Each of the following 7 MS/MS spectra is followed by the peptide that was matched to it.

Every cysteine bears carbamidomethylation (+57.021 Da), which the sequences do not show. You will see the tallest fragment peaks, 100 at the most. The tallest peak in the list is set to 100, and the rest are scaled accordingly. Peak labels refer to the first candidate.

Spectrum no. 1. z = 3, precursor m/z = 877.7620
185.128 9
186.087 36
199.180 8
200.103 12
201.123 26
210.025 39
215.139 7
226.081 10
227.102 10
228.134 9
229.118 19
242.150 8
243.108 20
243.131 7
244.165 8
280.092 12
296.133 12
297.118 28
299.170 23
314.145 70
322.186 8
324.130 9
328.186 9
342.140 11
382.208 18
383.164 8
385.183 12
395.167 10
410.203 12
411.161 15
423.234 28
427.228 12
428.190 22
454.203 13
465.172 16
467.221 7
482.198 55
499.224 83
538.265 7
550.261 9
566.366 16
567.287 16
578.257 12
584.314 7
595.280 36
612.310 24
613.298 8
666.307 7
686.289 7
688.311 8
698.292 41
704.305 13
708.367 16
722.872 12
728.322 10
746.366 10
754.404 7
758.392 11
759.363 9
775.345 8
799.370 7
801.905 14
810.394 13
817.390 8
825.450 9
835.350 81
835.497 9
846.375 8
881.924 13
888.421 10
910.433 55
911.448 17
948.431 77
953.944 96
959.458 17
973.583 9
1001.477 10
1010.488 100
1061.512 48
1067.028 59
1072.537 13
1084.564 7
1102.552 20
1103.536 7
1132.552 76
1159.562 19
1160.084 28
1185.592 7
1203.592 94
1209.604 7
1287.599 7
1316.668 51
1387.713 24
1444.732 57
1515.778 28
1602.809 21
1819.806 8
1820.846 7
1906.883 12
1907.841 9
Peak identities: 322.186 -> y2 +FR, 423.234 -> y3 +T, 538.265 -> y4 +D, 698.292 -> y5 +C, 835.350 -> y6 +H, 948.431 -> y7 +L, 1061.512 -> y8 +I, 1132.552 -> y9 +A, 1203.592 -> y10 +A, 1316.668 -> y11 +L, 1387.713 -> y12 +A, 1444.732 -> y13 +G, 722.872 -> y13++, 1515.778 -> y14 +A, 758.392 -> y14++, 1602.809 -> y15 +S, 801.905 -> y15++, 881.924 -> y16++ +C, 910.433 -> y17++ +G, 1906.883 -> y18 +S, 953.944 -> y18++, 1010.488 -> y19++ +L, 1067.028 -> y20++ +I, 1102.552 -> y21++ +A, 1159.562 -> y22++ +N, 186.087 -> b2 +NA, 314.145 -> b3 +Q, 428.190 -> b4 +N, 499.224 -> b5 +A, 612.310 -> b6 +I, 1185.592 -> y10-H2O, 1001.477 -> y19-H2O++, 296.133 -> b3-H2O, 297.118 -> b3-NH3, 411.161 -> b4-NH3, 482.198 -> b5-NH3, 595.280 -> b6-NH3, 708.367 -> b7-NH3, 584.314 -> a6, 185.128 -> AI internal, 200.103 -> AQ internal, 201.123 -> LS internal, 242.150 -> GAL internal, 243.108 -> QN internal, 299.170 -> NAI internal, 385.183 -> AQNA internal, 427.228 -> QNAI internal
Peptide candidates:
#1 NAQNAILSGCSAGALAAILHCDTFR [99%]
Chemical formula: C110H179N35O36S2; Residues the ladder does not order: N1-A2, F24-R25

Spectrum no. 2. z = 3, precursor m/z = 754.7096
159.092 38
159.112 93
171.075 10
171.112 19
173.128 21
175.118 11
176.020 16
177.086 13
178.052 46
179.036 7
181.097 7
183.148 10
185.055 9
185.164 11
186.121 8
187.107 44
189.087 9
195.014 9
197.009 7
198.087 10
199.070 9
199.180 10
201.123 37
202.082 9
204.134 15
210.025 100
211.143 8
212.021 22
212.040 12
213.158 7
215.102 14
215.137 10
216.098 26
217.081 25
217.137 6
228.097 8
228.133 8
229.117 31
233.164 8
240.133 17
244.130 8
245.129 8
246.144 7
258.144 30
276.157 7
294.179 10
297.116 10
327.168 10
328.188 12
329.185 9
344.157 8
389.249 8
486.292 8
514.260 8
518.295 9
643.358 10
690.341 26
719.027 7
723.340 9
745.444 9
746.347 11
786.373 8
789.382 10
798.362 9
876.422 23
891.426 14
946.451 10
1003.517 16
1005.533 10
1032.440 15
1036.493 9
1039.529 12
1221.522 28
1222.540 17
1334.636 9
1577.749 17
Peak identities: 204.134 -> y2 +GK, 389.249 -> y4 +GK, 518.295 -> y5 +E, 690.341 -> y7 +GD, 876.422 -> y8 +W, 1221.522 -> y11 +GCQ, 1334.636 -> y12 +L, 1577.749 -> y15 +SGV, 789.382 -> y15++, 946.451 -> y18++ +SQV, 171.112 -> b2 +IG, 258.144 -> b3 +S, 187.107 -> y2-NH3, 240.133 -> b3-H2O, 244.130 -> VSG internal, 159.092 -> imm W
Peptide candidates:
#1 IGSLSQVSGVLGCQWGDEGKGK [99%]
Chemical formula: C96H156N28O33S; Residues the ladder does not order: I1-G2, S5-V7, S8-V10, G12-Q14, G16-D17, G19-K20, G21-K22

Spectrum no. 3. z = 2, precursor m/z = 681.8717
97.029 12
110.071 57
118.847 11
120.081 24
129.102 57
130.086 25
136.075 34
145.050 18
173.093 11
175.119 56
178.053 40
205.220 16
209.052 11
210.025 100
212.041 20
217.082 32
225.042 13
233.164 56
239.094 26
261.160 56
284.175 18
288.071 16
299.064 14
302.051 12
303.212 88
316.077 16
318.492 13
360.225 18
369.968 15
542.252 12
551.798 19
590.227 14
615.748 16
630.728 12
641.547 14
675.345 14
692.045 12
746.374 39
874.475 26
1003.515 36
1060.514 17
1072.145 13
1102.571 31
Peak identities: 175.119 -> y1 +R, 303.212 -> y2 +K, 675.345 -> y5 +EQD, 746.374 -> y6 +A, 874.475 -> y7 +K, 1003.515 -> y8 +E, 1102.571 -> y9 +V, 551.798 -> y9++, 261.160 -> b2 +FI, 360.225 -> b3 +V, 1060.514 -> b9, 233.164 -> a2, 120.081 -> imm F
Peptide candidates:
#1 FIVEKAEQDKR [99%]
Chemical formula: C60H99N17O19; Residues the ladder does not order: F1-I2, E7-D9

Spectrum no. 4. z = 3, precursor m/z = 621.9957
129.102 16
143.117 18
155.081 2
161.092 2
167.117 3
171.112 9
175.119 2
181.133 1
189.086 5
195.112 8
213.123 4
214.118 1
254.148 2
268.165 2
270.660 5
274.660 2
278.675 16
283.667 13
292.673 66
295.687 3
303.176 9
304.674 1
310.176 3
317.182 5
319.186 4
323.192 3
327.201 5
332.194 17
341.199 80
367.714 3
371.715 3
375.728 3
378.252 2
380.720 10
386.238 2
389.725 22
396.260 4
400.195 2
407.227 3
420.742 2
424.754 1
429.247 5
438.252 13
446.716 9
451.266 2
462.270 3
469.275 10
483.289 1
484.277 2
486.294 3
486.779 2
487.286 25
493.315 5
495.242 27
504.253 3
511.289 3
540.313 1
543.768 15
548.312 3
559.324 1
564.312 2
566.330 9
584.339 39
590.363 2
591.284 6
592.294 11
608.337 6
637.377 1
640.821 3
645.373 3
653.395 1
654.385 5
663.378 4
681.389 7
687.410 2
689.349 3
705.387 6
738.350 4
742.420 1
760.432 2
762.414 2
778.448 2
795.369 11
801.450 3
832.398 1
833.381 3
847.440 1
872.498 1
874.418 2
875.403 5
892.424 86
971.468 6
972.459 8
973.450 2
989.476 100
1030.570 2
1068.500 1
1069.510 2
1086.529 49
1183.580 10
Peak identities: 175.119 -> y1 +R, 303.176 -> y2 +Q, 504.253 -> y4 +SN, 591.284 -> y5 +S, 738.350 -> y6 +F, 795.369 -> y7 +G, 892.424 -> y8 +P, 446.716 -> y8++, 989.476 -> y9 +P, 495.242 -> y9++, 1086.529 -> y10 +P, 543.768 -> y10++, 1183.580 -> y11 +P, 592.294 -> y11++, 640.821 -> y12++ +P, 689.349 -> y13++ +P, 847.440 -> y16++ +KST, 171.112 -> b2 +GL, 386.238 -> b4 +KS, 487.286 -> b5 +T, 584.339 -> b6 +P, 292.673 -> b6++, 681.389 -> b7 +P, 341.199 -> b7++, 778.448 -> b8 +P, 389.725 -> b8++, 438.252 -> b9++ +P, 486.779 -> b10++ +P, 400.195 -> y3-NH3, 874.418 -> y8-H2O, 875.403 -> y8-NH3, 971.468 -> y9-H2O, 972.459 -> y9-NH3, 1069.510 -> y10-NH3, 469.275 -> b5-H2O, 566.330 -> b6-H2O, 283.667 -> b6-H2O++, 663.378 -> b7-H2O, 332.194 -> b7-H2O++, 760.432 -> b8-H2O, 380.720 -> b8-H2O++, 429.247 -> b9-H2O++, 143.117 -> a2, 653.395 -> a7, 155.081 -> PG internal, 161.092 -> ST-CO internal, 167.117 -> PP-CO internal, 189.086 -> ST internal, 195.112 -> PP internal, 317.182 -> KST internal
Peptide candidates:
#1 GLKSTPPPPPPGFSSNQR [99%]
Chemical formula: C83H130N24O25; Residues the ladder does not order: G1-L2, K3-S4, S15-N16

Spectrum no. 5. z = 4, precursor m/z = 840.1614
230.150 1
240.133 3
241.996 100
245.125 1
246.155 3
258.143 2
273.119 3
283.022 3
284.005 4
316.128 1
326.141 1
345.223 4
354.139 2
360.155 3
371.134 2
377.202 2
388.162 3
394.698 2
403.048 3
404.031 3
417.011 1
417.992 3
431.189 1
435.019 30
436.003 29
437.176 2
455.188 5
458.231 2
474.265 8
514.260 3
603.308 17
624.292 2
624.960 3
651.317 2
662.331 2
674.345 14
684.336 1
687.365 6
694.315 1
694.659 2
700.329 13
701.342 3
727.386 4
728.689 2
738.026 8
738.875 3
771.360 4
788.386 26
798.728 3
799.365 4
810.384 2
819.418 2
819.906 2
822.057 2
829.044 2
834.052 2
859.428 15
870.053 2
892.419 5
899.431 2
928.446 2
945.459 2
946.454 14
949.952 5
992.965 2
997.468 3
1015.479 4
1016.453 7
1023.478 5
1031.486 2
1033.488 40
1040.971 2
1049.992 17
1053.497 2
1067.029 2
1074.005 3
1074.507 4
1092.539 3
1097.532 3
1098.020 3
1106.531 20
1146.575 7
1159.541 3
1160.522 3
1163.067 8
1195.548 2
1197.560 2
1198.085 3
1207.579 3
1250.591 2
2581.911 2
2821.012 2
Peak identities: 246.155 -> y2 +AR, 345.223 -> y3 +V, 474.265 -> y4 +E, 603.308 -> y5 +E, 674.345 -> y6 +A, 788.386 -> y7 +N, 394.698 -> y7++, 859.428 -> y8 +A, 946.454 -> y9 +S, 1033.488 -> y10 +S, 1146.575 -> y11 +I, 258.143 -> b2 +KE, 687.365 -> b6, 624.292 -> b17+++, 1049.992 -> b19++ +LD, 700.329 -> b19+++, 1106.531 -> b20++ +L, 738.026 -> b20+++, 1163.067 -> b21++ +I, 771.360 -> y7-NH3, 928.446 -> y9-H2O, 1015.479 -> y10-H2O, 1016.453 -> y10-NH3, 240.133 -> b2-H2O, 1097.532 -> b20-H2O++, 1098.020 -> b20-NH3++, 1198.085 -> b22-NH3++, 230.150 -> a2, 273.119 -> SAN internal, 455.188 -> STEH internal
Peptide candidates:
#1 KEAETKPSSETLSTEHDLDLISSANAEEVAR [99%]
Chemical formula: C139H229N39O57; Residues the ladder does not order: K1-E2, A3-K6, P7-D17, L18-D19, A30-R31

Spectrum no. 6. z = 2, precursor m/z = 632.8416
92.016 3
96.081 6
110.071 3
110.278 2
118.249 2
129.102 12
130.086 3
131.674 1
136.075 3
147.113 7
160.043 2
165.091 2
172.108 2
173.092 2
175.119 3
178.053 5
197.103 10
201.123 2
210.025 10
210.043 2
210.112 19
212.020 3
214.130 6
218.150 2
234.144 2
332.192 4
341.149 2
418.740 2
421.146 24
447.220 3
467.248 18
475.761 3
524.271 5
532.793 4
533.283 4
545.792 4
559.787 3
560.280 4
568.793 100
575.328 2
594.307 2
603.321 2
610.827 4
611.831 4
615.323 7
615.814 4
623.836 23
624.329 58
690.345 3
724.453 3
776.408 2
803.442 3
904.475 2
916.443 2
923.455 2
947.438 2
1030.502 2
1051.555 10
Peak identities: 147.113 -> y1 +K, 218.150 -> y2 +A, 332.192 -> y3 +N, 447.220 -> y4 +D, 603.321 -> y5 +R, 690.345 -> y6 +S, 803.442 -> y7 +I, 904.475 -> y8 +T, 1051.555 -> y9 +F, 214.130 -> b2 +GR, 575.328 -> b5 +FTI, 467.248 -> b8++ +SRD, 524.271 -> b9++ +N, 559.787 -> b10++ +A, 129.102 -> y1-H2O, 130.086 -> y1-NH3, 201.123 -> y2-NH3, 197.103 -> b2-NH3, 1030.502 -> b9-NH3, 623.836 -> precursor-H2O++, 624.329 -> precursor-NH3++
Peptide candidates:
#1 GRFTISRDNAK [99%]
Chemical formula: C53H89N19O17; Residues the ladder does not order: G1-R2

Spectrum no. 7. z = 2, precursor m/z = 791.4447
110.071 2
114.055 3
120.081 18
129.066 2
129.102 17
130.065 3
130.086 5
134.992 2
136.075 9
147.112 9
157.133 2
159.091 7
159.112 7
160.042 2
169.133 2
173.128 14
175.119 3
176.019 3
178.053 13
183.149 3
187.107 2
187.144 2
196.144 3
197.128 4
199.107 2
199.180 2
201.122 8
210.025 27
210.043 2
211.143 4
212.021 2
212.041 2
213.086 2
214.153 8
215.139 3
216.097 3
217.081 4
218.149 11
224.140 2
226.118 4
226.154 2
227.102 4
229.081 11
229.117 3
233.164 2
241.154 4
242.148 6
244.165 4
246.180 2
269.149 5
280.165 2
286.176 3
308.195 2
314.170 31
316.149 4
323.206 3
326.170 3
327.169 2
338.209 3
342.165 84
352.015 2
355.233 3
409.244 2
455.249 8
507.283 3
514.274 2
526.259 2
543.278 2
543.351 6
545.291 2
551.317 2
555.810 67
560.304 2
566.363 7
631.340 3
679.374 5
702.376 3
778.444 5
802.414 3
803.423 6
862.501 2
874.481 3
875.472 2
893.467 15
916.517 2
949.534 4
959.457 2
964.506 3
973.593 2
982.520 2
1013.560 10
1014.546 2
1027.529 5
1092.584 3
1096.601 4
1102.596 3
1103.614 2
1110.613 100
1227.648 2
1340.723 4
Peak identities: 147.112 -> y1 +K, 246.180 -> y2 +V, 543.351 -> y5 +PVT, 862.501 -> y8 +ATF, 949.534 -> y9 +S, 1096.601 -> y10 +F, 1227.648 -> y11 +M, 1340.723 -> y12 +L, 242.148 -> b2 +QI, 355.233 -> b3 +L, 129.102 -> y1-H2O, 130.086 -> y1-NH3, 224.140 -> b2-H2O, 338.209 -> b3-NH3, 214.153 -> a2, 120.081 -> imm F
Peptide candidates:
#1 QILMFSATFPVTVK [90%]
Chemical formula: C75H120N16O19S; Residues the ladder does not order: Q1-I2, A7-F9, P10-T12

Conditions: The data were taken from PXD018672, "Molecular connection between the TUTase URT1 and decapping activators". Taxon: Arabidopsis thaliana. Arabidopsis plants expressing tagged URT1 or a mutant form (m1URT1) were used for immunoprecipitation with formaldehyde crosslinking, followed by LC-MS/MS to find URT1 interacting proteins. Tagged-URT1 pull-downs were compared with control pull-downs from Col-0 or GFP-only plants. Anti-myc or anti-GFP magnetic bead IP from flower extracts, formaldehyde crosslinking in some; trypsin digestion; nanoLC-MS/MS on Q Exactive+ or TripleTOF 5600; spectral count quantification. Protein digestion was performed with trypsin.